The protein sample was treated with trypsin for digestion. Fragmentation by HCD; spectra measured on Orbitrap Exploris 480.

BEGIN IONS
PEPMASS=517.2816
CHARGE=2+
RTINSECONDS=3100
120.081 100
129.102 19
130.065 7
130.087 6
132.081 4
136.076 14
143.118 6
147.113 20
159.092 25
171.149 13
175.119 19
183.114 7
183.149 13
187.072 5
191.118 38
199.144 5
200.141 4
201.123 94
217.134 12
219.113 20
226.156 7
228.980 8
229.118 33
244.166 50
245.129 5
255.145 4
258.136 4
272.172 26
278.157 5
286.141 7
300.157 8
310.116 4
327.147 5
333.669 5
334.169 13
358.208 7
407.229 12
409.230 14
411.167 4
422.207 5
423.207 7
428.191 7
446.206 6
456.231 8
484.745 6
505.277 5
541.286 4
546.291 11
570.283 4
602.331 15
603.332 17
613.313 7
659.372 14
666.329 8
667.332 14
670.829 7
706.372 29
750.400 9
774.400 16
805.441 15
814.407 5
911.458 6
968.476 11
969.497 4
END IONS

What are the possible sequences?
DLVGEIYPK (near certain)

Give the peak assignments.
{"201.123": "a2+", "244.166": "y2+", "229.118": "b2+", "706.372": "y6+", "147.113": "y1+", "129.102": "y1-H2O+", "805.441": "y7+", "136.076": "Imm-Y", "407.229": "y3+", "300.157": "GEI internal", "226.156": "y2-H2O+", "286.141": "VGE internal", "130.087": "y1-NH3+"}

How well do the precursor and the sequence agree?
That is an error of -0.5 ppm, since the calculated m/z is 517.2819.

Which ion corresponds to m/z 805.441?
For m/z 805.441, the assignment is y7+: the last 7 residues (VGEIYPK), charge 1+.

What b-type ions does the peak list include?
b2.